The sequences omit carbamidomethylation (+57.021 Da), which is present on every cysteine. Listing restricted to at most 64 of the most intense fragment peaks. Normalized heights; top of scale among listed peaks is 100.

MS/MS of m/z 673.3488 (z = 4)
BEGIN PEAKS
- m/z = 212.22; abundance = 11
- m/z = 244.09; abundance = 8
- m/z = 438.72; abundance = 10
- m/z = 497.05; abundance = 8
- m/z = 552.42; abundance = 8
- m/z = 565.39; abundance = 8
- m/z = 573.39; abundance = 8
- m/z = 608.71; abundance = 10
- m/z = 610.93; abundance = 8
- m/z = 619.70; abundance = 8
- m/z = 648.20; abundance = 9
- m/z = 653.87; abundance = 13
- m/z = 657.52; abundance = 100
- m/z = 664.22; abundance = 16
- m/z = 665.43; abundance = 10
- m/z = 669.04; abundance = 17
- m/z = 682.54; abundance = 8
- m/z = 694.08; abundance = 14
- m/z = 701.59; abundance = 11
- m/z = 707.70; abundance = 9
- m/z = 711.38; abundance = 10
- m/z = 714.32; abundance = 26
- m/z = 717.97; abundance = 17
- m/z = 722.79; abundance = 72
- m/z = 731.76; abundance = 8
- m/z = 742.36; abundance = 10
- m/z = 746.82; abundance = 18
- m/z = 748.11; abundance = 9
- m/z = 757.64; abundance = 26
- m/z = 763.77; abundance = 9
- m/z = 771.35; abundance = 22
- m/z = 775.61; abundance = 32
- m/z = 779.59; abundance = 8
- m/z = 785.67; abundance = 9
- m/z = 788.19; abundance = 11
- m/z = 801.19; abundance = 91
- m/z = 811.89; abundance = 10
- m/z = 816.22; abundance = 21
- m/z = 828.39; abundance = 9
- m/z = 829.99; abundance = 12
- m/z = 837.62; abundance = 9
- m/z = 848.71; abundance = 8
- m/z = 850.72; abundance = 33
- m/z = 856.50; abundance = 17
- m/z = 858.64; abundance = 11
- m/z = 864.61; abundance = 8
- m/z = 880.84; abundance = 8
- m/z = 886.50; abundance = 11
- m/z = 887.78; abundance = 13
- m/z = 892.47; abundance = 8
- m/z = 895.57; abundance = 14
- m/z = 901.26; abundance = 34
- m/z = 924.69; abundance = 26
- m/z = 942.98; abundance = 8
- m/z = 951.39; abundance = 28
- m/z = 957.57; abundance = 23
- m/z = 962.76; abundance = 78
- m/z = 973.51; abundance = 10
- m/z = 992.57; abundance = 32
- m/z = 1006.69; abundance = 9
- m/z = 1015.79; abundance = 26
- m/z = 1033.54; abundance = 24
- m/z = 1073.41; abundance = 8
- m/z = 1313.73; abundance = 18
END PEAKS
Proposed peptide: SSSVATQQTTVSSIPSHPSIAGKTYR
Probability correct: 99%
Competing matches: nothing close
Modified residues: none | Molecular formula: C114H188N34O41 | Theoretical neutral mass: 2689.3671 Da | Precursor error: -0.4 ppm | Bond coverage: 10 of 25 | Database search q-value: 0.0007 | Protein match: Nebulin isoform X1 (NEB, A0ABM5F1Q5) | Position in protein: 7204-7229 | Protein's organism: Pogona vitticeps | Neutral mass: 2689.366 Da | Order taken from the database: S1-Q7, S13-I14, P15-S16, S19-R26
Fragment annotation:
244.09: b3-H2O
497.05: y9(2+)
565.39: y10(2+)
657.52: y12(2+)
669.04: p-H2O(4+)
714.32: y13(2+) or y20-H2O(3+)
757.64: y14(2+)
771.35: b8-H2O
801.19: y15(2+)
850.72: y16(2+)
895.57: y8
901.26: y17(2+)
951.39: y18(2+)
973.51: b10-H2O
992.57: y9
1006.69: y19-H2O(2+)
1015.79: y19(2+)
1313.73: y12

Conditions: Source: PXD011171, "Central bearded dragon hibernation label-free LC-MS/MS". Source species: Pogona vitticeps. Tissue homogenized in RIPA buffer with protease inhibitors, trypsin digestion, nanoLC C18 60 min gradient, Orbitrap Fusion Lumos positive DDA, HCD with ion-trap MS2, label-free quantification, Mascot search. Digest: trypsin. The measurements were made on Orbitrap Fusion Lumos. Expect fragment mass errors of up to 0.5 m/z.